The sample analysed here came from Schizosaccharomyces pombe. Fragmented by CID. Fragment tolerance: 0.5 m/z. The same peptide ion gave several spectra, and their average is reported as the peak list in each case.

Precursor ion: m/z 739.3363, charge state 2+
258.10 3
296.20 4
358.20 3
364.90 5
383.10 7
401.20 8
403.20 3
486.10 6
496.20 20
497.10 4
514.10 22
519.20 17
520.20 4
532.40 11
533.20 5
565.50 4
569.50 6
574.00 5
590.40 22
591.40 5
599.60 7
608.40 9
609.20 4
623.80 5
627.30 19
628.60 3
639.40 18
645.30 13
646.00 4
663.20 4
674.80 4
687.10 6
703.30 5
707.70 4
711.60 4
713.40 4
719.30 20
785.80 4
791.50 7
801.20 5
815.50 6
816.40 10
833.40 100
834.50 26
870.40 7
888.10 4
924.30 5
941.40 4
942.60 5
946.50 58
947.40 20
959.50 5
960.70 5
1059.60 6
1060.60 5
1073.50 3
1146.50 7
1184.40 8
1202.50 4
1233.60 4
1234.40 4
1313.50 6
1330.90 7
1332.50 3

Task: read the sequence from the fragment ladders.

Precursor m/z 739.3363 at 2+ works out to 1476.658 Da neutral mass.

Here is the y series, read from the C-terminus and starting from water plus a proton (19.018):
y ion 519.20: +500.18 = an open gap
y ion 590.40: +71.20 = A
y ion 719.30: +128.90 = E
y ion 833.40: +114.10 = N
y ion 946.50: +113.10 = L/I
y ion 1059.60: +113.10 = L/I
y ion 1146.50: +86.90 = S
y ion 1233.60: +87.10 = S
The whole peptide (MH+) lies 244.07 above the last y ion, matching a gap that could be D + E, or F + P, or L/I + M, or M(+15.99) + P

b series, read from the N-terminus, starting from a proton (1.007):
b ion 532.40: +531.39 = an open gap
b ion 645.30: +112.90 = L/I
b ion 959.50: +314.20 = a gap that could be K/Q + W
b ion 1073.50: +114.00 = N
b ion 1202.50: +129.00 = E
What is left from the last b ion to MH+ less water: 257.15 = a gap that could be A + W, or E + K/Q, or R + T

These steps get as far as [244.07]SSLLNEANE[257.15], leaving the gaps open. Each L may be isoleucine.

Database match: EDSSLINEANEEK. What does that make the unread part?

ED accounts for the 244.07 gap (calc. 244.070).
EK accounts for the 257.15 gap (calc. 257.138).
Its calculated mass is 1476.658 Da, and the precursor gives 1476.658.

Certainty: very strong, 99%
Annotated peaks: y(2)-H2O+ = 258.10 | b(4)-H2O+ = 401.20 | b(5)-H2O+ = 514.10 | y(4)+ = 519.20 | y(4)+ 13C = 520.20 | b(5)+ = 532.40 | y(10)++ = 574.00 | y(5)+ = 590.40 | y(5)+ 13C = 591.40 | y(11)-H2O++ = 608.40 | b(6)-H2O+ = 627.30 | b(6)+ = 645.30 | y(12)++ = 674.80 | y(6)+ = 719.30 | y(7)-H2O+ = 815.50 | y(7)-NH3+ = 816.40 | y(7)+ = 833.40 | y(7)+ 13C = 834.50 | b(8)-H2O+ = 870.40 | b(9)-H2O+ = 941.40 | y(8)+ = 946.50 | y(8)+ 13C = 947.40 | b(9)+ = 959.50 | y(9)+ = 1059.60 | y(9)+ 13C = 1060.60 | b(10)+ = 1073.50 | y(10)+ = 1146.50 | b(11)-H2O+ = 1184.40 | b(11)+ = 1202.50 | y(11)+ = 1233.60 | y(11)+ 13C = 1234.40 | b(12)-H2O+ = 1313.50